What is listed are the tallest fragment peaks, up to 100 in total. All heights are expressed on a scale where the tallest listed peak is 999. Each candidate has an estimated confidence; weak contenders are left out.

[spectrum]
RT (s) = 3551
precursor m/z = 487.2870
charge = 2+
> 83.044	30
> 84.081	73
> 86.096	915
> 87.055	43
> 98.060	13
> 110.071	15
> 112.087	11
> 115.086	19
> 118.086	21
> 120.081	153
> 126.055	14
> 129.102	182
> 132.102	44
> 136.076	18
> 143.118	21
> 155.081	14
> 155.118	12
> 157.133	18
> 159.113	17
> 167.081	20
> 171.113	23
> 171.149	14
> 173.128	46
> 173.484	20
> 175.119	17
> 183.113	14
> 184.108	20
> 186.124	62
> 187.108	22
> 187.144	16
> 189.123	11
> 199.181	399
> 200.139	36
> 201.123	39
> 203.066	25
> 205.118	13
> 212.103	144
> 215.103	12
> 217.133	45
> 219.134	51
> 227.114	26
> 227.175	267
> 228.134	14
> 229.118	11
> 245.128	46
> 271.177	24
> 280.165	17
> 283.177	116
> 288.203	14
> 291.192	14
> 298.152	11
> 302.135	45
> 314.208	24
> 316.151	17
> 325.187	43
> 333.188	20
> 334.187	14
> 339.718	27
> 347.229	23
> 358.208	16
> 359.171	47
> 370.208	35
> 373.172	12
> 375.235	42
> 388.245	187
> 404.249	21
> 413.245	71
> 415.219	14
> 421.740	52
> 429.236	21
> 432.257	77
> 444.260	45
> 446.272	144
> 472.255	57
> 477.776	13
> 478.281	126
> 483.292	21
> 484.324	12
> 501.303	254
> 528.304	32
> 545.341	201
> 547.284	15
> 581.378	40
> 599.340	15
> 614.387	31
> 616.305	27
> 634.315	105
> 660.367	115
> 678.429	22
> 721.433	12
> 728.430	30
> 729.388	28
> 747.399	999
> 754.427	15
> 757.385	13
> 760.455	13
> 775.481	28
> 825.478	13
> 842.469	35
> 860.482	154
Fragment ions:
86.096 → immonium L/I
112.087 → immonium R-NH3
132.102 → y1+
143.118 → VA-CO internal
171.113 → VA internal
173.128 → LS-CO internal
183.113 → LS-H2O internal
187.108 → DV-CO internal
199.181 → a2+
201.123 → LS internal
203.066 → SD internal
215.103 → DV internal
227.175 → b2+
271.177 → y2-NH3+
288.203 → y2+
302.135 → SDV internal
314.208 → b3+
316.151 → LSD internal
358.208 → y3-NH3+
373.172 → SDVA internal
375.235 → y3+
415.219 → LSDV internal
421.740 → b8++
429.236 → b4+
446.272 → y4+
478.281 → p-H2O++
528.304 → b5+
545.341 → y5+
599.340 → b6+
660.367 → y6+
729.388 → y7-H2O+
747.399 → y7+
842.469 → b8+
860.482 → y8+
Top candidate: ILSDVASRL
Probability: 99%
Elemental formula: C42H76N12O14; Monoisotopic mass: 972.5604 Da; Error: -1.0 ppm; Matched intensity: 60%; Backbone bonds with an ion: 8 of 8
Apparently also in the isolation window: FPNIPGKSL [z=2] - y2+ 219.134, b2+ 245.128, y3+ 347.229, b3+ 359.171, y4+ 404.249, b4+ 472.255, y5+ 501.303, y6+ 614.387, y7+ 728.430, b7+ 754.427, y8+ 825.478

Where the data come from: Organism: Homo sapiens. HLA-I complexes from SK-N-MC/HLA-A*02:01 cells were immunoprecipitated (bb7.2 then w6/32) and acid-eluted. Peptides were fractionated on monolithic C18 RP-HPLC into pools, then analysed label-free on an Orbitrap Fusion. Which protease was used? None; the peptides were measured undigested. Data were collected with HCD fragmentation on Orbitrap Fusion.